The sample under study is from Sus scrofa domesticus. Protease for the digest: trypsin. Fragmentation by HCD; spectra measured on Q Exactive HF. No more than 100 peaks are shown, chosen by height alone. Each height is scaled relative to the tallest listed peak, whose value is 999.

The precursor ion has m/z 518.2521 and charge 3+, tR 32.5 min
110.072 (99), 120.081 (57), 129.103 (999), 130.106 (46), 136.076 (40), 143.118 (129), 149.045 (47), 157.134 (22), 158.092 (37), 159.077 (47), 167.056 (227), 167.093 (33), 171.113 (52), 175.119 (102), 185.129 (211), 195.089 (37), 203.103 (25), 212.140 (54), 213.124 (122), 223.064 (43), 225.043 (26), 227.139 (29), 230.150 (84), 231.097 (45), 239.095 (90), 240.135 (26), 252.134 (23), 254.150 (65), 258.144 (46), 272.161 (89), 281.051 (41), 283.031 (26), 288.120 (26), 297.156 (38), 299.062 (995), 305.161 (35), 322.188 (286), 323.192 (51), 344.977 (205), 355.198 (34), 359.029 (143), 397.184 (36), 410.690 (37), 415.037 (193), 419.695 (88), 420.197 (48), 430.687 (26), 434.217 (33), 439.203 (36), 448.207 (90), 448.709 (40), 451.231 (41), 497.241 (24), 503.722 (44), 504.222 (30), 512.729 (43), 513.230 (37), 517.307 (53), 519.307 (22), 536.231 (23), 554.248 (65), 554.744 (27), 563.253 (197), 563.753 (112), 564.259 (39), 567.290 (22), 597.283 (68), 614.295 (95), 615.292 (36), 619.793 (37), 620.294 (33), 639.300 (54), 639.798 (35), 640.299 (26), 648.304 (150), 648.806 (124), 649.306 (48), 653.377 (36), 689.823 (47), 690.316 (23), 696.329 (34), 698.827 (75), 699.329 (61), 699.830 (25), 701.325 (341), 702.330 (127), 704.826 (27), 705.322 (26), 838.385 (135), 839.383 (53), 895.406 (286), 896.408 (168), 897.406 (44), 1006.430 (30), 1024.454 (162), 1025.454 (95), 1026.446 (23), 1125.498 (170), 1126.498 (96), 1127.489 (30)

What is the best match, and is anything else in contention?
{"[Carbamidomethyl]-VTGLTEGHSYEFR": "85%"}

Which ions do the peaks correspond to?
175.119  y1
322.188  y2
451.231  y3
614.295  y4
701.325  y5
838.385  y6
419.695  y6 2+
895.406  y7
448.207  y7 2+
1024.454  y8
512.729  y8 2+
1125.498  y9
563.253  y9 2+
619.793  y10 2+
648.304  y11 2+
698.827  y12 2+
258.144  b2
689.823  b12 2+
158.092  y1-NH3
305.161  y2-NH3
410.690  y6-H2O 2+
439.203  y7-H2O 2+
503.722  y8-H2O 2+
554.248  y9-H2O 2+
639.300  y11-H2O 2+
690.316  y12-NH3 2+
240.135  b2-H2O
297.156  b3-H2O
129.103  a1
230.150  a2
143.118  internal-GL-CO
159.077  internal-TG
167.093  internal-GH-CO
171.113  internal-GL
195.089  internal-GH
203.103  internal-TE-CO
231.097  internal-TE
254.150  internal-TGL-H2O
272.161  internal-TGL
288.120  internal-TEG
110.072  immonium H
120.081  immonium F
136.076  immonium Y
130.106  a1 M+1
323.192  y2 M+1
420.197  y6 2+ M+1
448.709  y7 2+ M+1
504.222  y8-H2O 2+ M+1
513.230  y8 2+ M+1
554.744  y9-H2O 2+ M+1
563.753  y9 2+ M+1
564.259  y9 2+ M+2
620.294  y10 2+ M+1
639.798  y11-H2O 2+ M+1
640.299  y11-H2O 2+ M+2
648.806  y11 2+ M+1
649.306  y11 2+ M+2
699.329  y12 2+ M+1
699.830  y12 2+ M+2
702.330  y5 M+1
839.383  y6 M+1
896.408  y7 M+1
897.406  y7 M+2
1025.454  y8 M+1
1126.498  y9 M+1

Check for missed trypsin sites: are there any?
No missed cleavages.

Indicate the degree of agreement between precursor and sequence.
Against the calculated m/z of 518.2512, the error is +1.7 ppm.

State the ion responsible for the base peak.
The peak at m/z 129.103 is the ion a1, which here means the first residue (V), charge 1+, minus CO.